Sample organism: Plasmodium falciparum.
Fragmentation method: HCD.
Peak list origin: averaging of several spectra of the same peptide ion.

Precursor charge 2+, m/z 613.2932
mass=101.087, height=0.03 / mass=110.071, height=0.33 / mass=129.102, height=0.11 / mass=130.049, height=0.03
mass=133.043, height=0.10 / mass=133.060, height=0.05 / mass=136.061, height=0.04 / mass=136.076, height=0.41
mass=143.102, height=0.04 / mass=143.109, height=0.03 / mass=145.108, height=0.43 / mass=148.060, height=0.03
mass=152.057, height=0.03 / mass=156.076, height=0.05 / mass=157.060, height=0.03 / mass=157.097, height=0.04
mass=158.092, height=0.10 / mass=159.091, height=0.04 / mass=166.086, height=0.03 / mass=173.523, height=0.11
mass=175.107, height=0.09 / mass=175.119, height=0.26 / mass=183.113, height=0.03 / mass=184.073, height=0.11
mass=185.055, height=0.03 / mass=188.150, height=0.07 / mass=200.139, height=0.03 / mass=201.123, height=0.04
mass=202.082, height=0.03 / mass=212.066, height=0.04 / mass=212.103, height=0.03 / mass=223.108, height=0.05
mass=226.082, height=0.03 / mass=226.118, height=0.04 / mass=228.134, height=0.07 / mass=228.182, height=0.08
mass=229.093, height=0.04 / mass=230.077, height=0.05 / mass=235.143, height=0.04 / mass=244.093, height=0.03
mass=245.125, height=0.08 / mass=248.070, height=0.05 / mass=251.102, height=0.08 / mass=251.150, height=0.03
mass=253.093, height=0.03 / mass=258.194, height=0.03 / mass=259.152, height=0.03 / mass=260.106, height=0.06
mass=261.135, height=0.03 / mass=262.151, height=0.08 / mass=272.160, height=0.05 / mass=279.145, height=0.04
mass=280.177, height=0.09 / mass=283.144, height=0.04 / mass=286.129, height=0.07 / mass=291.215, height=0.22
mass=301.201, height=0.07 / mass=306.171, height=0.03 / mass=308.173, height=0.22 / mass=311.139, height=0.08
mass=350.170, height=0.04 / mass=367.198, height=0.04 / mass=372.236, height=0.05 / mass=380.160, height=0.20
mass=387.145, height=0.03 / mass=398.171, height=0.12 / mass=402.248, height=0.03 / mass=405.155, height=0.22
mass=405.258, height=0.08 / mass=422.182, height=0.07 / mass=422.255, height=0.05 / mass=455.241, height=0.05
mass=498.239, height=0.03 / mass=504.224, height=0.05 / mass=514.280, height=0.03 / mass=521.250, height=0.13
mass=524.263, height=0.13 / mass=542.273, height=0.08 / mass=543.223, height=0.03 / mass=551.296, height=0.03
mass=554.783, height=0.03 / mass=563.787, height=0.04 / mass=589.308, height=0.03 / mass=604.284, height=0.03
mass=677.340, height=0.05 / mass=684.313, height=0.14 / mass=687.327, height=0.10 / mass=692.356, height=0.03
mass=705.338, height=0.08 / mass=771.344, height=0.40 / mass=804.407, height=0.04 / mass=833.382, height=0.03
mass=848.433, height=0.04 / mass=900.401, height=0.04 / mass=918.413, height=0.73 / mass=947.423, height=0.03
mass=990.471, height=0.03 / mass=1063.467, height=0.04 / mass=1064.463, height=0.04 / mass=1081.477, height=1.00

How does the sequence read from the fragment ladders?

The neutral mass is 1224.572 Da for the 2+ precursor at m/z 613.2932.

y series, read from the C-terminus, beginning at water plus a proton (19.018):
y1 175.119: +156.101 = R
y2 262.151: +87.032 = S
y(n) 422.182: +160.031 = perhaps C + G (order unknown)
y(n) 521.250: +99.068 = V
y(n) 684.313: +163.063 = Y
y(n) 771.344: +87.031 = S
y(n) 918.413: +147.069 = F
How far from the last y ion to MH+? 307.17 = Y with the terminal +144.10

b series, N-terminal residue first, counted from a proton (1.007):
b1 308.173: +307.166 = Y with the terminal +144.10
b2 455.241: +147.068 = F
b3 542.273: +87.032 = S
b4 705.338: +163.065 = Y
b5 804.407: +99.069 = V
From the last b ion to the whole peptide (MH+, less water): 403.16 = residues left unassigned

That gives (+144.10)-YFSYV[160.031]SR; these steps do not settle the rest.

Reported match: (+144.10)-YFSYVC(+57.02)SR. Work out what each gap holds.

160.031: C(+57.02), 160.031 by calculation
The whole peptide comes to 1224.572 Da, against 1224.572 measured.

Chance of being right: 0.99
Fragment assignments: 133.043 is immonium C(cam), 136.076 is immonium Y, 145.108 is cleaved tag, 158.092 is y1-NH3, 175.119 is y1, 245.125 is y2-NH3, 262.151 is y2, 280.177 is a1, 308.173 is b1, 350.170 is internal SYV, 380.160 is internal FSY-H2O, 398.171 is internal FSY, 405.155 is y3-NH3, 422.182 is y3, 455.241 is b2, 504.224 is y4-NH3, 514.280 is a3, 521.250 is y4, 524.263 is b3-H2O, 542.273 is b3, 604.284 is prec-H2O++, 677.340 is a4, 684.313 is y5, 687.327 is b4-H2O, 705.338 is b4, 771.344 is y6, 804.407 is b5, 900.401 is y7-H2O, 918.413 is y7